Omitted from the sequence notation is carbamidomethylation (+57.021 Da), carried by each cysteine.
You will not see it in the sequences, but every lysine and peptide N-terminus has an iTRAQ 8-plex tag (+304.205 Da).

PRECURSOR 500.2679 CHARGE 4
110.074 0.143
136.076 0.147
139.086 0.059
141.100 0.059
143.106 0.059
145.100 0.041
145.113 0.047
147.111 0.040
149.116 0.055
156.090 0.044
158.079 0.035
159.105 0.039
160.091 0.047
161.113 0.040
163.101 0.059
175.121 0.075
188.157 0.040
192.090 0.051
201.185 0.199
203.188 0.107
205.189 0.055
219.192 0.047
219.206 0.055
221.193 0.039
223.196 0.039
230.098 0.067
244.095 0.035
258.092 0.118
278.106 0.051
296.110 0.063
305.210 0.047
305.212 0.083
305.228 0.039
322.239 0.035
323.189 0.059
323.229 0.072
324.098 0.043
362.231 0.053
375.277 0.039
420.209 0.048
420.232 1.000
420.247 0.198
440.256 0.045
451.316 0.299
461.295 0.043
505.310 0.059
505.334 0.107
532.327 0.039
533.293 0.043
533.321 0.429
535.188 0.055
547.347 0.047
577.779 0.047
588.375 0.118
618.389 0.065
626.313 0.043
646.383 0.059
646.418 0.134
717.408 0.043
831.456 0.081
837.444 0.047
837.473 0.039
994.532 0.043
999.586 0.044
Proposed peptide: DLLTPCYNEHK (0.99)
Calculated mass: 1997.0502 Da
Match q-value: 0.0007
Source protein: Beta-hexosaminidase subunit beta (HEXB, P49614)
Protein positions: 278-288
Precursor neutral mass: 1997.042 Da
Residues whose order the peaks leave open: none
Labelled peaks:
* 533.321 = b2
* 451.316 = y1
* 420.247 = b1
* 136.076 = imm. Y
* 110.074 = imm. H
* 646.418 = b3
* 588.375 = y2
* 505.334 = a2
* 305.212 = cleaved tag
* 831.456 = y4
* 577.779 = y6²⁺
* 994.532 = y5
* 626.313 = y7²⁺
* 717.408 = y3

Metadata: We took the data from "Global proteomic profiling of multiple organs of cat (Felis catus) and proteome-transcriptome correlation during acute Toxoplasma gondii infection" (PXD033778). Taxon: Felis catus. Conditions of this sample: time: 7 days post-infection. Proteins were subjected to digestion with trypsin. The instrument used was TripleTOF 5600.